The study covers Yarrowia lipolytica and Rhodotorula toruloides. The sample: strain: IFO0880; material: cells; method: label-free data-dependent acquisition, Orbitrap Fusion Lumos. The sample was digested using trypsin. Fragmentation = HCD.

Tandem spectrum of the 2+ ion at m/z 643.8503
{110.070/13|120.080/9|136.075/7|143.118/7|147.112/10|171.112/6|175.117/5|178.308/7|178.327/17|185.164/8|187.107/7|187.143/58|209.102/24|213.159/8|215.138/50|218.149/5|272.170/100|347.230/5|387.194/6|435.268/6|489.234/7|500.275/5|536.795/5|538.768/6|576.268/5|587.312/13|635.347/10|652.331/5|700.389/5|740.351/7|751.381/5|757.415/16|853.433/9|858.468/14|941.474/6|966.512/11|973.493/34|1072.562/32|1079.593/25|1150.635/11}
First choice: TLVDTGLSLDPR 0.99
Modified residues: none; Theoretical neutral mass: 1285.6878 Da; Intensity explained: 65%; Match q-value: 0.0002; Observed mass: 1285.686 Da
Ion assignments: 175.117 y1; 272.170 y2; 387.194 y3; 500.275 y4; 757.415 y7; 858.468 y8; 973.493 y9; 1072.562 y10; 536.795 y10^2+; 215.138 b2; 587.312 b6; 700.389 b7; 187.143 a2; 635.347 p-NH3^2+; 143.118 GL-CO internal; 171.112 GL internal; 185.164 LV-CO internal; 213.159 LV internal